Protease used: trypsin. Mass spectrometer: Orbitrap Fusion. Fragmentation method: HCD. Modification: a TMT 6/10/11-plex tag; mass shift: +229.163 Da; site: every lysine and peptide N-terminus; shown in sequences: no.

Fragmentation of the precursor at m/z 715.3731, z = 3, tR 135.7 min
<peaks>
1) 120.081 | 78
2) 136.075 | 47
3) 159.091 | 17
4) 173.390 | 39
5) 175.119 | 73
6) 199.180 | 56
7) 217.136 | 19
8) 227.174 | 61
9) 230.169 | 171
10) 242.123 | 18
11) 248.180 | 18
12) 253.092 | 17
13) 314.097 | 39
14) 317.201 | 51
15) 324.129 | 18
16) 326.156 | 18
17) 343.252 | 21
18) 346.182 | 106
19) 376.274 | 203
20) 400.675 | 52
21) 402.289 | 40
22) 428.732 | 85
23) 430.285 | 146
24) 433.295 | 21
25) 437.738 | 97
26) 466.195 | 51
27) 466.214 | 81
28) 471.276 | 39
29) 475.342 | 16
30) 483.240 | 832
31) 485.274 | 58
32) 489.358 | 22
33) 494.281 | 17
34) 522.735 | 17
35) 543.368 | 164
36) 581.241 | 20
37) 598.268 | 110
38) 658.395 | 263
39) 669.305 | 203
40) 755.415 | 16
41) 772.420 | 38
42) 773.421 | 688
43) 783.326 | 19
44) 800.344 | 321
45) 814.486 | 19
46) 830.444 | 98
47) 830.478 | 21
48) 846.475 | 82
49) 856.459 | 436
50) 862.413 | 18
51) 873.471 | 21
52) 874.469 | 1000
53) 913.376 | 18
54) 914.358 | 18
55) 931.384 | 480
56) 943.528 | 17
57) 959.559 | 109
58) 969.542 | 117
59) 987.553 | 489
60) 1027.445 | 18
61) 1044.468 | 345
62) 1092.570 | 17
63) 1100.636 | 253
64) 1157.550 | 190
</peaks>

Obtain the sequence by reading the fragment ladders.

The precursor at m/z 715.3731, charge 3+, has a neutral mass of 2143.097 Da.

y-ion ladder, read starting at the C-terminus, from H2O plus a proton (19.018):
y1 175.119: +156.101 = R
y3 346.182: +171.063 = a gap that fits G + N (order open)
y4 483.240: +137.058 = H
y5 598.268: +115.028 = D
y6 669.305: +71.037 = A
y7 800.344: +131.039 = M
y8 931.384: +131.040 = M
y9 1044.468: +113.084 = L/I
y10 1157.550: +113.082 = L/I
Delta (MH+ - last y): 986.55 = residues left unassigned

b series, N-terminal end first, starting from the mass of a proton (1.007):
b1 317.201: +316.194 = S with the terminal +229.16
b2 430.285: +113.084 = L/I
b3 543.368: +113.083 = L/I
b4 658.395: +115.027 = D
b5 773.421: +115.026 = D
b6 874.469: +101.048 = T
b7 987.553: +113.084 = L/I
b8 1100.636: +113.083 = L/I

The steps fix SLLDDTLLLMMADH<gap 171.063>R, where a mass stands for residues that they leave open. Any L could be I.

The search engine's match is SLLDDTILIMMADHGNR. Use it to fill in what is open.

171.063 = GN (calculated 171.064)
The peptide's calculated mass is 2143.097 Da.

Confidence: 0.99
Matched peaks:
175.12,y1
346.18,y3
483.24,y4
242.12,y4++
598.27,y5
669.31,y6
800.34,y7
400.68,y7++
931.38,y8
466.20,y8++
1044.47,y9
522.74,y9++
1157.55,y10
317.20,b1
430.29,b2
543.37,b3
658.40,b4
773.42,b5
874.47,b6
987.55,b7
1100.64,b8
466.21,y4-NH3
581.24,y5-NH3
913.38,y8-H2O
914.36,y8-NH3
1027.45,y9-NH3
755.42,b5-H2O
856.46,b6-H2O
969.54,b7-H2O
402.29,a2
846.48,a6
959.56,a7
199.18,internal LL-CO
227.17,internal LL
253.09,internal DH
324.13,internal ADH
230.17,cleaved tag